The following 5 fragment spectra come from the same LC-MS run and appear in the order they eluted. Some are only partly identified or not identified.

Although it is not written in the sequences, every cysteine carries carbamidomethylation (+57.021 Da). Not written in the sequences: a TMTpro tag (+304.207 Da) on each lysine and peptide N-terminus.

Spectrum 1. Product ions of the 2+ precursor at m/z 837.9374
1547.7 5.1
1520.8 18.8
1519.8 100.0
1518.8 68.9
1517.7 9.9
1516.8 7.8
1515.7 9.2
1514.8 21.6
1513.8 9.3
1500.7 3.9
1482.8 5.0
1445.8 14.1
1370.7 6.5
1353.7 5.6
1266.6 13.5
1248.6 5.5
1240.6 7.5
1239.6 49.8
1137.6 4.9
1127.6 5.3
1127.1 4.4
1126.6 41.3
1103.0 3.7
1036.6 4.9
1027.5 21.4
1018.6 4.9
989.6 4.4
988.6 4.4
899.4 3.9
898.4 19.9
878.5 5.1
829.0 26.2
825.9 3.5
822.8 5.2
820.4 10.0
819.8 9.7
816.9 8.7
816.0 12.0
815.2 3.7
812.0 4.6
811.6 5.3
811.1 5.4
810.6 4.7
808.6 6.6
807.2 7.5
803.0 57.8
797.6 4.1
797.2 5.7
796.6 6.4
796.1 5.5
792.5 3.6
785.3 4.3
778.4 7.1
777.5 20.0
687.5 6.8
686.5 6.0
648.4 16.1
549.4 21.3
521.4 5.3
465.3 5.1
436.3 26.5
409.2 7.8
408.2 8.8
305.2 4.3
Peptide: MIVETSATESFR
Reliability: medium, 80%
Other contenders: MLVETSATESFR [very low, 20%]
The sequence fits with Ile and with Leu.
Labelled peaks, assuming the first:
1547.7 5.1 [unknown]
1520.8 18.8 [unknown]
1519.8 100.0 [unknown]
1518.8 68.9 [unknown]
1517.7 9.9 [unknown]
1516.8 7.8 [unknown]
1515.7 9.2 [unknown]
1514.8 21.6 [unknown]
1513.8 9.3 [unknown]
1500.7 3.9 [b11+]
1482.8 5.0 [b11-H2O+]
1445.8 14.1 [unknown]
1370.7 6.5 [unknown]
1353.7 5.6 [b10+]
1266.6 13.5 [b9+]
1248.6 5.5 [b9-H2O+]
1240.6 7.5 [y11+ M+1]
1239.6 49.8 [y11+]
1137.6 4.9 [b8+]
1127.6 5.3 [unknown]
1127.1 4.4 [unknown]
1126.6 41.3 [y10+]
1103.0 3.7 [unknown]
1036.6 4.9 [b7+]
1027.5 21.4 [y9+]
1018.6 4.9 [b7-H2O+]
989.6 4.4 [unknown]
988.6 4.4 [unknown]
899.4 3.9 [y8+ M+1]
898.4 19.9 [y8+]
878.5 5.1 [b5+]
829.0 26.2 [p-H2O++]
825.9 3.5 [unknown]
822.8 5.2 [unknown]
820.4 10.0 [unknown]
819.8 9.7 [unknown]
816.9 8.7 [unknown]
816.0 12.0 [unknown]
815.2 3.7 [unknown]
812.0 4.6 [unknown]
811.6 5.3 [unknown]
811.1 5.4 [unknown]
810.6 4.7 [unknown]
808.6 6.6 [unknown]
807.2 7.5 [unknown]
803.0 57.8 [unknown]
797.6 4.1 [unknown]
797.2 5.7 [unknown]
796.6 6.4 [unknown]
796.1 5.5 [unknown]
792.5 3.6 [unknown]
785.3 4.3 [unknown]
778.4 7.1 [b4+ M+1]
777.5 20.0 [b4+]
687.5 6.8 [unknown]
686.5 6.0 [unknown]
648.4 16.1 [b3+]
549.4 21.3 [b2+]
521.4 5.3 [unknown]
465.3 5.1 [unknown]
436.3 26.5 [b1+]
409.2 7.8 [y3+]
408.2 8.8 [a1+]
305.2 4.3 [y2-NH3+]

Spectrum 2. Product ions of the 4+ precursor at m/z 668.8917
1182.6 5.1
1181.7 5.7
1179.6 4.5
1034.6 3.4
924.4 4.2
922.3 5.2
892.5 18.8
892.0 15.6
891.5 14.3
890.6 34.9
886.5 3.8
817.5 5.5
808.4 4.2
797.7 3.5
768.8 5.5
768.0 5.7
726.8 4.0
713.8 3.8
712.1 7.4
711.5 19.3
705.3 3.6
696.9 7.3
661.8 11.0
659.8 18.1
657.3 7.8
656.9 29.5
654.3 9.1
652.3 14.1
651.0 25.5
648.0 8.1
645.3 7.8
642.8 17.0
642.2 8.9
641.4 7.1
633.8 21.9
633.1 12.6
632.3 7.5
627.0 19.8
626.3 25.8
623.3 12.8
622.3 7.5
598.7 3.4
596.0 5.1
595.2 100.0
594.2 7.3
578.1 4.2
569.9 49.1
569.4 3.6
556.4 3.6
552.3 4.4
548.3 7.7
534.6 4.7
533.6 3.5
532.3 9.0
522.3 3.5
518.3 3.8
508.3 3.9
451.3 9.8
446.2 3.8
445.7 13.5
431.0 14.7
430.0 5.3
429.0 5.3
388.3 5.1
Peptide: FEETGAQALVKPVADGK
Reliability: fairly high, 90%
Labelled peaks:
1182.6 5.1 [unknown]
1181.7 5.7 [unknown]
1179.6 4.5 [unknown]
1034.6 3.4 [unknown]
924.4 4.2 [unknown]
922.3 5.2 [unknown]
892.5 18.8 [unknown]
892.0 15.6 [b11++]
891.5 14.3 [y6+ M+1]
890.6 34.9 [y6+]
886.5 3.8 [unknown]
817.5 5.5 [unknown]
808.4 4.2 [unknown]
797.7 3.5 [unknown]
768.8 5.5 [unknown]
768.0 5.7 [y9++]
726.8 4.0 [unknown]
713.8 3.8 [unknown]
712.1 7.4 [unknown]
711.5 19.3 [y8++]
705.3 3.6 [unknown]
696.9 7.3 [unknown]
661.8 11.0 [y7++]
659.8 18.1 [unknown]
657.3 7.8 [unknown]
656.9 29.5 [unknown]
654.3 9.1 [unknown]
652.3 14.1 [unknown]
651.0 25.5 [unknown]
648.0 8.1 [unknown]
645.3 7.8 [unknown]
642.8 17.0 [unknown]
642.2 8.9 [unknown]
641.4 7.1 [unknown]
633.8 21.9 [unknown]
633.1 12.6 [unknown]
632.3 7.5 [unknown]
627.0 19.8 [unknown]
626.3 25.8 [b9++]
623.3 12.8 [y3+]
622.3 7.5 [unknown]
598.7 3.4 [unknown]
596.0 5.1 [unknown]
595.2 100.0 [unknown]
594.2 7.3 [unknown]
578.1 4.2 [unknown]
569.9 49.1 [b8++]
569.4 3.6 [unknown]
556.4 3.6 [unknown]
552.3 4.4 [unknown]
548.3 7.7 [unknown]
534.6 4.7 [unknown]
533.6 3.5 [unknown]
532.3 9.0 [unknown]
522.3 3.5 [unknown]
518.3 3.8 [unknown]
508.3 3.9 [y2+]
451.3 9.8 [y1+]
446.2 3.8 [unknown]
445.7 13.5 [y6++]
431.0 14.7 [unknown]
430.0 5.3 [unknown]
429.0 5.3 [unknown]
388.3 5.1 [unknown]

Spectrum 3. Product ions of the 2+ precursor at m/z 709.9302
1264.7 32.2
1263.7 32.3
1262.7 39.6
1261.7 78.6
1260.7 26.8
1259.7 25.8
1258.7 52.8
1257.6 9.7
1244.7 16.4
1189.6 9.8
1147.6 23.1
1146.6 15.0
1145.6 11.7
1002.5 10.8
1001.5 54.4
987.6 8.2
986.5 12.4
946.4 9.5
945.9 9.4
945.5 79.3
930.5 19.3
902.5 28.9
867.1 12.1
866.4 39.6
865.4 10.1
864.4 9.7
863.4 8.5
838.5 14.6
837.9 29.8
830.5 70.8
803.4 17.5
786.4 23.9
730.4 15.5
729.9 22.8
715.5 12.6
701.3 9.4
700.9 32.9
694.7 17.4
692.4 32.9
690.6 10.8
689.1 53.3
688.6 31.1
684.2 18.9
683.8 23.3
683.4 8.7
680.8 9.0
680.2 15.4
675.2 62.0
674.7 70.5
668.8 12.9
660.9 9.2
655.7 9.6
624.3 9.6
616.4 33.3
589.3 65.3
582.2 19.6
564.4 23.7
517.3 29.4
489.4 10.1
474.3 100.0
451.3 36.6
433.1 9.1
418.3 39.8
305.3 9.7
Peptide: LVVVDDSIVR
Reliability: high, 99%
Labelled peaks:
1264.7 32.2 [unknown]
1263.7 32.3 [unknown]
1262.7 39.6 [unknown]
1261.7 78.6 [unknown]
1260.7 26.8 [unknown]
1259.7 25.8 [unknown]
1258.7 52.8 [unknown]
1257.6 9.7 [unknown]
1244.7 16.4 [b9+]
1189.6 9.8 [unknown]
1147.6 23.1 [unknown]
1146.6 15.0 [unknown]
1145.6 11.7 [b8+]
1002.5 10.8 [y9+ M+1]
1001.5 54.4 [y9+]
987.6 8.2 [unknown]
986.5 12.4 [unknown]
946.4 9.5 [unknown]
945.9 9.4 [unknown]
945.5 79.3 [b6+]
930.5 19.3 [unknown]
902.5 28.9 [y8+]
867.1 12.1 [unknown]
866.4 39.6 [unknown]
865.4 10.1 [unknown]
864.4 9.7 [unknown]
863.4 8.5 [unknown]
838.5 14.6 [unknown]
837.9 29.8 [unknown]
830.5 70.8 [b5+]
803.4 17.5 [y7+]
786.4 23.9 [y7-NH3+]
730.4 15.5 [unknown]
729.9 22.8 [unknown]
715.5 12.6 [b4+]
701.3 9.4 [unknown]
700.9 32.9 [p-H2O++]
694.7 17.4 [unknown]
692.4 32.9 [unknown]
690.6 10.8 [unknown]
689.1 53.3 [unknown]
688.6 31.1 [unknown]
684.2 18.9 [unknown]
683.8 23.3 [unknown]
683.4 8.7 [unknown]
680.8 9.0 [unknown]
680.2 15.4 [unknown]
675.2 62.0 [unknown]
674.7 70.5 [unknown]
668.8 12.9 [unknown]
660.9 9.2 [unknown]
655.7 9.6 [unknown]
624.3 9.6 [unknown]
616.4 33.3 [b3+]
589.3 65.3 [y5+]
582.2 19.6 [unknown]
564.4 23.7 [unknown]
517.3 29.4 [b2+]
489.4 10.1 [a2+]
474.3 100.0 [y4+]
451.3 36.6 [unknown]
433.1 9.1 [unknown]
418.3 39.8 [b1+]
305.3 9.7 [unknown]

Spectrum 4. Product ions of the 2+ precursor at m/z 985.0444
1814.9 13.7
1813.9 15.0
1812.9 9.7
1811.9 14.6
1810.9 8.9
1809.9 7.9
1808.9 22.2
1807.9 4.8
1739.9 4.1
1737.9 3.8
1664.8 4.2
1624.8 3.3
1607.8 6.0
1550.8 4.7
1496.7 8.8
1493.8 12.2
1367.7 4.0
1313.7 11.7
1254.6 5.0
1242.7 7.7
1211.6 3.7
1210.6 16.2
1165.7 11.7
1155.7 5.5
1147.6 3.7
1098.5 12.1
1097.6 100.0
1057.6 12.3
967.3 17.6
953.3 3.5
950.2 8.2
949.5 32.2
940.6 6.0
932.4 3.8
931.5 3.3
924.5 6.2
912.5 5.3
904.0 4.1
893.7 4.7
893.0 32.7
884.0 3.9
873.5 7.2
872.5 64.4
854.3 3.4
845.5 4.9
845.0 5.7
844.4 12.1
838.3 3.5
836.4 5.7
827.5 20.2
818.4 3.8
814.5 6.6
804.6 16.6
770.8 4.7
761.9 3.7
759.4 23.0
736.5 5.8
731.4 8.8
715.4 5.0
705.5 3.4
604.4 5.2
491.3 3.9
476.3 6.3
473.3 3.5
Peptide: GGGPWLPGEVLEQLGR
Reliability: high, 99%
Labelled peaks:
1814.9 13.7 [unknown]
1813.9 15.0 [unknown]
1812.9 9.7 [unknown]
1811.9 14.6 [unknown]
1810.9 8.9 [unknown]
1809.9 7.9 [unknown]
1808.9 22.2 [unknown]
1807.9 4.8 [unknown]
1739.9 4.1 [unknown]
1737.9 3.8 [b14+]
1664.8 4.2 [unknown]
1624.8 3.3 [b13+]
1607.8 6.0 [unknown]
1550.8 4.7 [y14+]
1496.7 8.8 [b12+]
1493.8 12.2 [y13+]
1367.7 4.0 [b11+]
1313.7 11.7 [unknown]
1254.6 5.0 [b10+]
1242.7 7.7 [unknown]
1211.6 3.7 [y11+ M+1]
1210.6 16.2 [y11+]
1165.7 11.7 [unknown]
1155.7 5.5 [b9+]
1147.6 3.7 [unknown]
1098.5 12.1 [y10+ M+1]
1097.6 100.0 [y10+]
1057.6 12.3 [unknown]
967.3 17.6 [unknown]
953.3 3.5 [unknown]
950.2 8.2 [unknown]
949.5 32.2 [unknown]
940.6 6.0 [unknown]
932.4 3.8 [unknown]
931.5 3.3 [unknown]
924.5 6.2 [unknown]
912.5 5.3 [unknown]
904.0 4.1 [unknown]
893.7 4.7 [unknown]
893.0 32.7 [unknown]
884.0 3.9 [unknown]
873.5 7.2 [b6+ M+1]
872.5 64.4 [b6+]
854.3 3.4 [unknown]
845.5 4.9 [unknown]
845.0 5.7 [unknown]
844.4 12.1 [a6+]
838.3 3.5 [unknown]
836.4 5.7 [unknown]
827.5 20.2 [unknown]
818.4 3.8 [unknown]
814.5 6.6 [y7+]
804.6 16.6 [y15++]
770.8 4.7 [unknown]
761.9 3.7 [unknown]
759.4 23.0 [b5+]
736.5 5.8 [unknown]
731.4 8.8 [a5+]
715.4 5.0 [y6+]
705.5 3.4 [unknown]
604.4 5.2 [unknown]
491.3 3.9 [unknown]
476.3 6.3 [b3+]
473.3 3.5 [y4+]

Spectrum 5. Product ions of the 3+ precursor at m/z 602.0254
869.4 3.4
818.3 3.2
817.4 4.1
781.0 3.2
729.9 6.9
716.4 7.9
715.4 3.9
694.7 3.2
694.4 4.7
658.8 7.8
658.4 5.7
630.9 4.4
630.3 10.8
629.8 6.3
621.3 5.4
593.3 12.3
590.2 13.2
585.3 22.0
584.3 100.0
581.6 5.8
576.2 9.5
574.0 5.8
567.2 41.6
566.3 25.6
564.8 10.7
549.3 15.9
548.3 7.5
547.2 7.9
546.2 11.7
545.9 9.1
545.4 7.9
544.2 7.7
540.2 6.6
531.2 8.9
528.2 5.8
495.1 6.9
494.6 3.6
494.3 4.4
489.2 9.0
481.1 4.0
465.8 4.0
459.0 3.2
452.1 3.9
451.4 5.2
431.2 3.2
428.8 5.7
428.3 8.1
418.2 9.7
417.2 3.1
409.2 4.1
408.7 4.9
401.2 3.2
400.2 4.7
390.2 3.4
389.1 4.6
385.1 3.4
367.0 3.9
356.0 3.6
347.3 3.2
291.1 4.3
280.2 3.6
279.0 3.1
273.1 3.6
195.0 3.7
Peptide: VVIVTGGGTGIGAATAR
Reliability: high, 99%
Labelled peaks:
869.4 3.4 [unknown]
818.3 3.2 [unknown]
817.4 4.1 [y9+]
781.0 3.2 [unknown]
729.9 6.9 [unknown]
716.4 7.9 [y8+]
715.4 3.9 [b4+]
694.7 3.2 [unknown]
694.4 4.7 [unknown]
658.8 7.8 [unknown]
658.4 5.7 [unknown]
630.9 4.4 [unknown]
630.3 10.8 [b11++]
629.8 6.3 [unknown]
621.3 5.4 [unknown]
593.3 12.3 [unknown]
590.2 13.2 [unknown]
585.3 22.0 [unknown]
584.3 100.0 [unknown]
581.6 5.8 [unknown]
576.2 9.5 [unknown]
574.0 5.8 [unknown]
567.2 41.6 [unknown]
566.3 25.6 [unknown]
564.8 10.7 [b10-H2O++ or b10-NH3++]
549.3 15.9 [unknown]
548.3 7.5 [unknown]
547.2 7.9 [unknown]
546.2 11.7 [y6+]
545.9 9.1 [unknown]
545.4 7.9 [unknown]
544.2 7.7 [unknown]
540.2 6.6 [unknown]
531.2 8.9 [unknown]
528.2 5.8 [unknown]
495.1 6.9 [unknown]
494.6 3.6 [unknown]
494.3 4.4 [unknown]
489.2 9.0 [y5+]
481.1 4.0 [unknown]
465.8 4.0 [unknown]
459.0 3.2 [unknown]
452.1 3.9 [unknown]
451.4 5.2 [unknown]
431.2 3.2 [unknown]
428.8 5.7 [unknown]
428.3 8.1 [unknown]
418.2 9.7 [y4+]
417.2 3.1 [unknown]
409.2 4.1 [unknown]
408.7 4.9 [unknown]
401.2 3.2 [unknown]
400.2 4.7 [unknown]
390.2 3.4 [unknown]
389.1 4.6 [unknown]
385.1 3.4 [unknown]
367.0 3.9 [unknown]
356.0 3.6 [unknown]
347.3 3.2 [unknown]
291.1 4.3 [unknown]
280.2 3.6 [unknown]
279.0 3.1 [unknown]
273.1 3.6 [unknown]
195.0 3.7 [unknown]

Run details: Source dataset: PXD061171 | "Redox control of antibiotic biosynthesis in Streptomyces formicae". Sample origin: Streptomyces formicae. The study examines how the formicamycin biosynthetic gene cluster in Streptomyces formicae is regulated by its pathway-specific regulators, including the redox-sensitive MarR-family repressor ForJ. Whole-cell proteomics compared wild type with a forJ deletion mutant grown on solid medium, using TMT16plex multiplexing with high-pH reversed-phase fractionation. Sample conditions: material: whole-cell biomass; medium: SFM agar; time: 5 days growth. Digested with trypsin. Fragment spectra were generated by CID and measured on Orbitrap Eclipse. MS2 resolution: low (0.5 m/z tolerance).